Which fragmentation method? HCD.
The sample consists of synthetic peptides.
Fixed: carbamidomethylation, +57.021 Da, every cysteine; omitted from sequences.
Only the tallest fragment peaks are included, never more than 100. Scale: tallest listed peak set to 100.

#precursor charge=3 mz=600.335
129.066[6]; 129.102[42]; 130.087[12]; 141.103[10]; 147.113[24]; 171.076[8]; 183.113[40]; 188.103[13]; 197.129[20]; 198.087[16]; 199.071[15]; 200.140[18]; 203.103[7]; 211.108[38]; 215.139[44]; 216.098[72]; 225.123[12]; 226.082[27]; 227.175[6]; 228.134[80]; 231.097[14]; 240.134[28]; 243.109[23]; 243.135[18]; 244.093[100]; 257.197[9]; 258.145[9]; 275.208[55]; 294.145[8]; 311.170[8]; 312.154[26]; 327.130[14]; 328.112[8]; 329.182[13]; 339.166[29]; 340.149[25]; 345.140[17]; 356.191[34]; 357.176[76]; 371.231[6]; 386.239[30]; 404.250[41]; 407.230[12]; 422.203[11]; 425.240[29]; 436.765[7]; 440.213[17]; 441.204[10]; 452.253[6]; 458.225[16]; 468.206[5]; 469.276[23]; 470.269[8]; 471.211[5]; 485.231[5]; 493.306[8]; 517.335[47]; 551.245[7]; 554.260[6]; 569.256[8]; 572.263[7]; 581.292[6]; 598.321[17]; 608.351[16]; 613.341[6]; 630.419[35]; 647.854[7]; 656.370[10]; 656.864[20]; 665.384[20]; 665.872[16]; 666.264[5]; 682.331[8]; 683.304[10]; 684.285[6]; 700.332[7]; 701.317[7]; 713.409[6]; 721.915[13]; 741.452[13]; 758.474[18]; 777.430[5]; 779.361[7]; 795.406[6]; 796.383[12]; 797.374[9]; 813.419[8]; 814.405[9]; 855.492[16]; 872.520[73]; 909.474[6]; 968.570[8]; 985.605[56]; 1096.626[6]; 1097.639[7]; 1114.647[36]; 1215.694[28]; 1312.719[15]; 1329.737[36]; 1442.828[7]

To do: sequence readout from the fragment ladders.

Precursor: m/z 600.335; charge: 3+; neutral mass: 1797.983 Da.

Beginning at water plus a proton (19.018), read the y ions from the C-terminus:
y1 147.113: +128.095 = K
y2 275.208: +128.095 = K
y3 404.250: +129.042 = E
y4 517.335: +113.085 = L/I
y5 630.419: +113.084 = L/I
y6 758.474: +128.055 = Q
y7 872.520: +114.046 = N
y8 985.605: +113.085 = L/I
y9 1114.647: +129.042 = E
y10 1215.694: +101.047 = T
y11 1329.737: +114.043 = N
y12 1442.828: +113.091 = L/I
MH+ - last y ion: 356.16 = a gap, left open

From the N-terminus, the b series, with one proton (1.007) as its origin:
b2 228.134: +227.127 = a gap (could be A + R, or L/I + N, or Q + V, in either order)
b3 357.176: +129.042 = E

Partial sequence: [227.127]ELNTELNQLLEKK. Read L as L or I.

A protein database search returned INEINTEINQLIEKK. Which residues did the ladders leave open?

IN accounts for the 227.127 gap (calc. 227.127).
Total: 1797.984 Da calculated, 1797.983 Da from the precursor.

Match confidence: near certain, 99%
Labelled peaks: 129.102 is y1-H2O+, 130.087 is y1-NH3+, 147.113 is y1+, 188.103 is int. NT-CO, 198.087 is int. NT-H2O, 200.140 is a2+, 203.103 is int. TE-CO, 211.108 is b2-NH3+, 215.139 is int. EI-CO, 216.098 is int. NT, 225.123 is int. EI-H2O, 226.082 is int. NE-H2O, 227.175 is int. LI, 228.134 is b2+, 231.097 is int. TE, 240.134 is int. EK-H2O, 243.109 is int. NQ, 243.135 is int. EI, 244.093 is int. NE, 257.197 is y2-H2O+, 258.145 is int. EK, 275.208 is y2+, 327.130 is int. NTE-H2O, 329.182 is a3+, 339.166 is b3-H2O+, 340.149 is b3-NH3+, 345.140 is int. NTE, 356.191 is int. INQ, 357.176 is b3+, 371.231 is y6-NH3++, 386.239 is y3-H2O+, 404.250 is y3+, 436.765 is y7++, 452.253 is b4-H2O+, 458.225 is int. EINT, 469.276 is int. INQL, 493.306 is y8++, 517.335 is y4+, 608.351 is y10++, 630.419 is y5+, 656.370 is y11-H2O++, 656.864 is y11-NH3++, 721.915 is y12++, 741.452 is y6-NH3+, 758.474 is y6+, 777.430 is y13-H2O++, 796.383 is b7-H2O+, 797.374 is b7-NH3+, 855.492 is y7-NH3+, 872.520 is y7+, 909.474 is b8-H2O+, 968.570 is y8-NH3+, 985.605 is y8+, 1114.647 is y9+, 1215.694 is y10+, 1312.719 is y11-NH3+, 1329.737 is y11+, 1442.828 is y12+